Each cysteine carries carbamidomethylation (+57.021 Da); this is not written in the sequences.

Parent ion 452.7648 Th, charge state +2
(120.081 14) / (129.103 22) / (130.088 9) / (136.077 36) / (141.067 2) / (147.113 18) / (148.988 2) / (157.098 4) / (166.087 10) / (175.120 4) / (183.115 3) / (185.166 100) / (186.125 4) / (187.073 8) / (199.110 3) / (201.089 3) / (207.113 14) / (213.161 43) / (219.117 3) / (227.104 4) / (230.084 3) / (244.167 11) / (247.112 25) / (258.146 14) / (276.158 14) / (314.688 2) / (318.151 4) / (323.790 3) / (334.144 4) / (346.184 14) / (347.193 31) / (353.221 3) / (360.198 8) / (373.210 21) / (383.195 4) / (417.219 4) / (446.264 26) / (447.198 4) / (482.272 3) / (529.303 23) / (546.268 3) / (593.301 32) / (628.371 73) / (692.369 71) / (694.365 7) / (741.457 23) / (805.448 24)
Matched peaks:
129.103  y1-H2O
130.088  y1-NH3
147.113  y1
185.166  a2
201.089  int(AE)
213.161  b2
219.117  int(VM[Oxidation]-CO)
247.112  int(VM[Oxidation])
258.146  y2-H2O
276.158  y2
318.151  int(M[Oxidation]VA)
346.184  int(VM[Oxidation]V)
347.193  y3
360.198  int(LVM[Oxidation])
417.219  int(VM[Oxidation]VA)
446.264  y4
529.303  y5-CH4SO
593.301  y5
628.371  y6-CH4SO
692.369  y6
741.457  y7-CH4SO
805.448  y7
Candidate sequences: {"VLVM[Oxidation]VAEK": 0.99}
Mods: oxidation on M4 | Chemical formula: C40H73N9O12S | Calculated monoisotopic mass: 903.5099 Da | Share of listed intensity explained: 77% | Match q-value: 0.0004

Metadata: Organism of origin: Arabidopsis thaliana. Sample details: strain: Col-0; genotype: wild type; material: seedlings (cotyledons); treatment: lincomycin; time: 6 days after sowing; extract: soluble protein fraction. Digestion protease: trypsin. Spectra were acquired on Q Exactive.